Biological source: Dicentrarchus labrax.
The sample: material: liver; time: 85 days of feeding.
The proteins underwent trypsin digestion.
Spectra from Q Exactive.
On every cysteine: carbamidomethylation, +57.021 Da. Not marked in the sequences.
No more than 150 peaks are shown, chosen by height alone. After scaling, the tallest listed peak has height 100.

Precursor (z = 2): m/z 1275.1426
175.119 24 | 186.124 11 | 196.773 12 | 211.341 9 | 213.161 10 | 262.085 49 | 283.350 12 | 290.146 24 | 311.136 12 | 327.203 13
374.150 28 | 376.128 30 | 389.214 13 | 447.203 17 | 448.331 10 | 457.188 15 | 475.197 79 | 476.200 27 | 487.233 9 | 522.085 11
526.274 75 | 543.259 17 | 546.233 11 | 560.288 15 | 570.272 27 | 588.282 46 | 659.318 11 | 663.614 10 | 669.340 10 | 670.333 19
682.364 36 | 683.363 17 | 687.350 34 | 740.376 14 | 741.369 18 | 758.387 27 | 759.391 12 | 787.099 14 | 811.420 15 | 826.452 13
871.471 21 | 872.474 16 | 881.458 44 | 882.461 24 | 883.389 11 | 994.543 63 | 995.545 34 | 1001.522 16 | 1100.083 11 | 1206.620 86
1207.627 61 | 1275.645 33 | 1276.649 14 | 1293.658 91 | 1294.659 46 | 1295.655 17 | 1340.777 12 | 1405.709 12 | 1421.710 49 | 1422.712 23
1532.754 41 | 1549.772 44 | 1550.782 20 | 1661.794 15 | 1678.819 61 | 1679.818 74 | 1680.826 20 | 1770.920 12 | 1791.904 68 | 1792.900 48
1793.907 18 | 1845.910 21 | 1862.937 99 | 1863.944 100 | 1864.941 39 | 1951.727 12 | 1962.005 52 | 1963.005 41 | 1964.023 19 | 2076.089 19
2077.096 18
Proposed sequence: TCNVLVALEQQSPDIAQGVHVDR [secure]
Modifications: only the fixed ones
Formula: C107H177N33O37S
Precursor mass error: +0.1 ppm
Source protein: S-adenosylmethionine synthase (mat1a, A0A8C4D966)
Organism: Dicentrarchus labrax
Neutral mass: 2548.271 Da
Order not fixed by the main ion series: T1-C2, P13-D14, A16-Q17, G18-V19
Identified fragments: 175.119 y1, 213.161 int VL, 262.085 b2, 290.146 y2, 327.203 int NVL, 374.150 int CNV, 376.128 b3, 389.214 y3, 447.203 a4, 457.188 b4-H2O, 475.197 b4, 476.200 b4+i, 487.233 int CNVL, 526.274 y4, 560.288 a5, 570.272 b5-H2O, 588.282 b5, 669.340 b6-H2O, 682.364 y6, 683.363 y6+i, 687.350 b6, 740.376 b7-H2O, 758.387 b7, 759.391 b7+i, 871.471 b8, 872.474 b8+i, 881.458 y8, 882.461 y8+i, 994.543 y9, 995.545 y9+i, 1206.620 y11, 1207.627 y11+i, 1293.658 y12, 1294.659 y12+i, 1295.655 y12+2i, 1421.710 y13, 1422.712 y13+i, 1532.754 y14-NH3, 1549.772 y14, 1550.782 y14+i, 1661.794 y15-NH3, 1678.819 y15, 1679.818 y15+i, 1680.826 y15+2i, 1791.904 y16, 1792.900 y16+i, 1793.907 y16+2i, 1845.910 y17-NH3, 1862.937 y17, 1863.944 y17+i, 1864.941 y17+2i, 1962.005 y18, 1963.005 y18+i, 1964.023 y18+2i